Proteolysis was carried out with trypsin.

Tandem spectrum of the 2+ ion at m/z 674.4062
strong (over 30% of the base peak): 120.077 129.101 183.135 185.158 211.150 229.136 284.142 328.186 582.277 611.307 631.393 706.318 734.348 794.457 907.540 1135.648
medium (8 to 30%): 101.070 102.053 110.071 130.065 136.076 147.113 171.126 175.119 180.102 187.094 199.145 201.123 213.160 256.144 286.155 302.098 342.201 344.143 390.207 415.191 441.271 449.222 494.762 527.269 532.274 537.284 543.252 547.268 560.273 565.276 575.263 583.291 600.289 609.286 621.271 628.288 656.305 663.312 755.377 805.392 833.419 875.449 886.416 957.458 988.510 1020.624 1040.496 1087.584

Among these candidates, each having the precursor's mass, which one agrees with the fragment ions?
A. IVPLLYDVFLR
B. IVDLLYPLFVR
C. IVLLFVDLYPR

Answer: B (IVDLLYPLFVR). b and y ions with a match: 3 for A, 9 for B and 3 for C.

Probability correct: 99%
Ion assignments:
| m/z | ion |
|---|---|
| 1135.648 | y9 |
| 794.457 | y6 |
| 631.393 | y5 |
| 328.186 | b3 |
| 907.540 | y7 |
| 213.160 | b2 |
| 175.119 | y1 |
| 1020.624 | y8 |
| 136.076 | Y immonium |
| 342.201 | int. DLL |
| 441.271 | b4 |